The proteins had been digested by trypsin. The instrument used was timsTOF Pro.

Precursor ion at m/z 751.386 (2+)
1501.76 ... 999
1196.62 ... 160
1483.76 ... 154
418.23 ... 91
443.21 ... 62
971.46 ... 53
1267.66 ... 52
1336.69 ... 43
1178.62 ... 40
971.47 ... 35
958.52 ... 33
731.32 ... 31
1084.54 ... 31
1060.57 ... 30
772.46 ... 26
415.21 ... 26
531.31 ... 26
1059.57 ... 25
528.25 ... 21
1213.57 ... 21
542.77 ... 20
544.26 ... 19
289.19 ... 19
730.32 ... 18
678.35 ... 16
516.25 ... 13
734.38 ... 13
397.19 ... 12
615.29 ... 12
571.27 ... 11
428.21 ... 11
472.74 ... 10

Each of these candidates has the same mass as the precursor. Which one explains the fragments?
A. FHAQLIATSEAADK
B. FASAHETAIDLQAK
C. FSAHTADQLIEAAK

Result: C, FSAHTADQLIEAAK. How many b and y ions match? 0 for A, 1 for B and 16 for C.

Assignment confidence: 0.99
What each peak is: 289.19 = y3; 415.21 = a4; 418.23 = y4; 428.21 = int ADQL; 443.21 = b4; 516.25 = a5; 531.31 = y5; 542.77 = b10^2; 544.26 = b5; 615.29 = b6; 730.32 = b7; 772.46 = y7; 958.52 = y9; 971.46 = b9; 1059.57 = y10; 1060.57 = y10 M+1; 1084.54 = b10; 1178.62 = y11-H2O; 1196.62 = y11; 1213.57 = b11; 1267.66 = y12; 1336.69 = y13-H2O; 1501.76 = precursor